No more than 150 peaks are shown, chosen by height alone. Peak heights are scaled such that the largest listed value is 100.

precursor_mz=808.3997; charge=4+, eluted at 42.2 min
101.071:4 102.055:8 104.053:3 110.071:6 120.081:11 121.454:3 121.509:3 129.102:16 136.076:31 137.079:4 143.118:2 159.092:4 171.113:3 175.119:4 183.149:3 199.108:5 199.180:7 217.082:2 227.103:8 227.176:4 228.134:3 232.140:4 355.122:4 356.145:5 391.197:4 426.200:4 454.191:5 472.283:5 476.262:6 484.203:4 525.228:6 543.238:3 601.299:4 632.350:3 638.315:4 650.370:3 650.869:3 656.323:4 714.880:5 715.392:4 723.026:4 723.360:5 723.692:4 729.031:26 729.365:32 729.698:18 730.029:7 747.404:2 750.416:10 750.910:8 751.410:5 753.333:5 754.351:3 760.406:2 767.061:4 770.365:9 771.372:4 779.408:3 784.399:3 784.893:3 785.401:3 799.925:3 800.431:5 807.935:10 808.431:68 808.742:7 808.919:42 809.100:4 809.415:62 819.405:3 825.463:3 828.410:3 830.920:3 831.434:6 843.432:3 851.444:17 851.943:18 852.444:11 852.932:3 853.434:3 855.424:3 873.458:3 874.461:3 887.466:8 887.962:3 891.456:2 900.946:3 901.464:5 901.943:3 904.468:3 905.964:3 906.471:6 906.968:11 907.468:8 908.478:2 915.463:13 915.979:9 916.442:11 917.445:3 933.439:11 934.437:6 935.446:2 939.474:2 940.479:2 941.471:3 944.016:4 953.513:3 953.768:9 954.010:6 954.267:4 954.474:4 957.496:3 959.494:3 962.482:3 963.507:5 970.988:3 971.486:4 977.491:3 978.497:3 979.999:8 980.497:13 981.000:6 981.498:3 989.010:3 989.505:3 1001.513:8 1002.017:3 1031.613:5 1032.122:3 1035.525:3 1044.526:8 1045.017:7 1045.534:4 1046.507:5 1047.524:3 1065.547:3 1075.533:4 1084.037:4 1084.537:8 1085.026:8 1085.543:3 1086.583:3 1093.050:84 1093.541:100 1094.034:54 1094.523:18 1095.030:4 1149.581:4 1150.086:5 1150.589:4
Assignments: 175.12 y1, 232.14 y2, 650.37 y11(2+), 714.88 y12(2+), 750.42 y13(2+), 851.44 y15(2+), 915.46 y16(2+), 980.00 y17(2+), 1044.53 y18(2+), 1093.05 y19(2+), 729.03 y19(3+), 1149.58 y20(2+), 543.24 b6, 656.32 b7, 770.37 b8, 933.44 b9, 1046.51 b10, 906.47 y16-H2O(2+), 906.97 y16-NH3(2+), 970.99 y17-H2O(2+), 1035.53 y18-H2O(2+), 1084.04 y19-H2O(2+), 1084.54 y19-NH3(2+), 355.12 b4-H2O, 454.19 b5-H2O, 525.23 b6-H2O, 638.32 b7-H2O, 753.33 b8-NH3, 102.06 a1, 143.12 internal-VA-CO, 171.11 internal-VA, 199.11 internal-PE-CO, 199.18 internal-LI-CO, 227.10 internal-PE, 227.18 internal-LI, 228.13 internal-LN, 356.15 internal-PEE, 391.20 internal-LNY, 484.20 internal-PEEQ, 101.07 immonium Q, 136.08 immonium Y, 137.08 immonium Y M+1, 650.87 y11(2+) M+1, 729.37 y19(3+) M+1, 729.70 y19(3+) M+2, 730.03 y19(3+) M+3, 771.37 b8 M+1, 851.94 y15(2+) M+1, 852.44 y15(2+) M+2, 907.47 y16-NH3(2+) M+1, 934.44 b9 M+1, 935.45 b9 M+2, 971.49 y17-H2O(2+) M+1, 980.50 y17(2+) M+1, 981.00 y17(2+) M+2, 981.50 y17(2+) M+3, 1150.09 y20(2+) M+1, 1150.59 y20(2+) M+2
Best hit: EGADVALNYLPEEQSDAEEVAELIRKEGR
Certainty: 99%
Modified residues: none | Calculated mass: 3229.5739 Da | Precursor mass error: -1.3 ppm | Matched intensity: 42% | Bonds covered: 14 of 28 | Taxon: Akkermansia muciniphila | Precursor neutral mass: 3229.570 Da | Residues the ladder does not order: E1-A6, S15-D16, E19-E27

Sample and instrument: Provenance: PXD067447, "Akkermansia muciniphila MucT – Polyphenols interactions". Biological source: Akkermansia muciniphila ATCC BAA-835. Sample details: strain: MucT (ATCC BAA-835); material: cells; medium: basal medium; treatment: vehicle control; time: 21 h. Proteolysis: trypsin. Fragmentation: HCD; instrument: Orbitrap Exploris 480.